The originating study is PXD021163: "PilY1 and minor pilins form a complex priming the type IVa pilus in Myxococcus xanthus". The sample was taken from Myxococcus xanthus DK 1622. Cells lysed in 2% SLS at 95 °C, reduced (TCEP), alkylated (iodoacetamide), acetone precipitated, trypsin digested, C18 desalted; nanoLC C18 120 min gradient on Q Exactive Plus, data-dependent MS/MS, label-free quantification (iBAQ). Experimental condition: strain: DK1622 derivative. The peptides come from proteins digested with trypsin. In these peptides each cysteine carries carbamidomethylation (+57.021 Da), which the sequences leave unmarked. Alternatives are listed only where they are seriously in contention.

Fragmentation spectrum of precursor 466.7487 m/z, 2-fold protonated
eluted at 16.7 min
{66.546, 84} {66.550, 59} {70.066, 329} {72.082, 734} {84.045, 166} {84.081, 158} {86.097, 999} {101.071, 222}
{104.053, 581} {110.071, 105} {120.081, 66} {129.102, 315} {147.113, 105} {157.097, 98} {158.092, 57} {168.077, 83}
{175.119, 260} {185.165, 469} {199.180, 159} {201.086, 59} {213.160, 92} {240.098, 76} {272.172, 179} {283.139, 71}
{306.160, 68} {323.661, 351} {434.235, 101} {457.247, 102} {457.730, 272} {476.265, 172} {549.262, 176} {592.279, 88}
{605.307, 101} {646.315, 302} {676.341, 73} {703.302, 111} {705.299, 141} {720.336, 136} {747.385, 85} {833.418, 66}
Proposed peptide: VLQDMAQK
Assignment confidence: confident
Mods: none
Elemental formula: C39H69N11O13S
Precursor mass error: +3.4 ppm
Share of listed intensity explained: 54%
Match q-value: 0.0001
Protein: Serine/threonine protein kinase (MXAN_0930, Q1DDT2)
Taxon: Myxococcus xanthus
Measured neutral mass: 931.483 Da
Matched peaks:
- y1 +K, 147.113
- y5, 592.279
- y6 +Q, 720.336
- y7 +L, 833.418
- b2 +VL, 213.160
- y1-H2O, 129.102
- y6-NH3, 703.302
- a2, 185.165
- V immonium, 72.082
- Q-NH3 immonium, 84.045
- K-NH3 immonium, 84.081
- L/I immonium, 86.097
- Q immonium, 101.071
- M immonium, 104.053
Probably mixed in: QGAAEAVMR, charge 2, m/z 466.73; its peaks: y1 175.119, y2 306.160, y4 476.265, y5 605.307, y6 676.341, y7 747.385